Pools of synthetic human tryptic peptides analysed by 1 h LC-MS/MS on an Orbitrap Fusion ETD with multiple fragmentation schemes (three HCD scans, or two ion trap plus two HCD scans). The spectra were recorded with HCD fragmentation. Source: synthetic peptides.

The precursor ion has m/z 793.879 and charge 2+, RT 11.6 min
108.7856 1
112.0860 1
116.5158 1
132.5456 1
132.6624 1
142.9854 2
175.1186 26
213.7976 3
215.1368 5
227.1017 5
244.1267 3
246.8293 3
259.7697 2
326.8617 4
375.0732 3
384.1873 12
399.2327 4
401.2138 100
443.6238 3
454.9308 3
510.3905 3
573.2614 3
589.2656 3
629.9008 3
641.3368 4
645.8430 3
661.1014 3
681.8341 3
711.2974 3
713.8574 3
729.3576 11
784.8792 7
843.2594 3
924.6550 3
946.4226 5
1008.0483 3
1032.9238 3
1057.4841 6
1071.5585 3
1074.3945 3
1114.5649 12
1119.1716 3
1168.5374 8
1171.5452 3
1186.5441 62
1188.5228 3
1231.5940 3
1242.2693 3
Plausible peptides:
#1 ELRNQGSTQGDPER 90%
PTMs: none; Theoretical neutral mass: 1585.7445 Da; Explained intensity: 72%; Cleavages seen: 6 of 13; Neutral mass: 1585.743 Da; Residues the ladder does not order: L2-R3, N4-Q5, G6-Q9, G10-D11, P12-E13
Matched peaks:
108.7856 1 unassigned
112.0860 1 immonium R-NH3
116.5158 1 unassigned
132.5456 1 unassigned
132.6624 1 unassigned
142.9854 2 unassigned
175.1186 26 y1
213.7976 3 unassigned
215.1368 5 a2
227.1017 5 int. PE
244.1267 3 unassigned
246.8293 3 unassigned
259.7697 2 unassigned
326.8617 4 unassigned
375.0732 3 unassigned
384.1873 12 y3-NH3
399.2327 4 b3
401.2138 100 y3
443.6238 3 unassigned
454.9308 3 unassigned
510.3905 3 unassigned
573.2614 3 y5
589.2656 3 unassigned
629.9008 3 unassigned
641.3368 4 b5
645.8430 3 unassigned
661.1014 3 unassigned
681.8341 3 unassigned
711.2974 3 unassigned
713.8574 3 unassigned
729.3576 11 y13++
784.8792 7 prec-H2O++
843.2594 3 unassigned
924.6550 3 unassigned
946.4226 5 y9
1008.0483 3 unassigned
1032.9238 3 unassigned
1057.4841 6 unassigned
1071.5585 3 unassigned
1074.3945 3 unassigned
1114.5649 12 unassigned
1119.1716 3 unassigned
1168.5374 8 b11-H2O
1171.5452 3 unassigned
1186.5441 62 b11
1188.5228 3 y11
1231.5940 3 unassigned
1242.2693 3 unassigned